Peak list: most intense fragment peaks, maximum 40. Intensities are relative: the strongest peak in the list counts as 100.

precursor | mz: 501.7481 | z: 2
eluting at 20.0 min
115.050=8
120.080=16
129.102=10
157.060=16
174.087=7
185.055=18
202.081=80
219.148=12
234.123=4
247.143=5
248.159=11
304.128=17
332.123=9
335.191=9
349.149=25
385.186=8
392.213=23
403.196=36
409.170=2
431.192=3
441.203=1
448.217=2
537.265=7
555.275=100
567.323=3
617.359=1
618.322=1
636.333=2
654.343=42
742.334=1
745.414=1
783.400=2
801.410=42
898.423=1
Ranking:
  SNFVYGSTK [0.99]
Theoretical neutral mass: 1001.4818 Da
Error: -0.2 ppm
Share of listed intensity explained: 81%
Bond coverage: 6 of 8
Protein's organism: Mycolicibacterium smegmatis
Fragment matches: 248.159 -> y2 | 335.191 -> y3 | 392.213 -> y4 | 555.275 -> y5 | 654.343 -> y6 | 801.410 -> y7 | 202.081 -> b2 | 349.149 -> b3 | 448.217 -> b4 | 129.102 -> y1-18 | 537.265 -> y5-18 | 636.333 -> y6-18 | 783.400 -> y7-18 | 898.423 -> y8-17 | 185.055 -> b2-17 | 332.123 -> b3-17 | 431.192 -> b4-17 | 174.087 -> a2 | 219.148 -> int. FV-28 | 247.143 -> int. FV | 409.170 -> int. YGST | 120.080 -> immonium F

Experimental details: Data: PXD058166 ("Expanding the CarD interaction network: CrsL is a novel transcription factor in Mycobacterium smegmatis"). The biological source of the sample is Mycolicibacterium smegmatis. Conditions of this sample: material: cells; genotype: ApeB-FLAG; treatment: anhydrotetracycline induction; dose: 10 ng/mL anhydrotetracycline; time: stationary phase (24 h); medium: Middlebrook 7H9 with 0.2% glycerol and 0.05% Tween 80; extract: anti-FLAG immunoprecipitation eluate. Proteins were cut into peptides with trypsin. Spectra were recorded on Orbitrap Fusion Lumos using HCD fragmentation.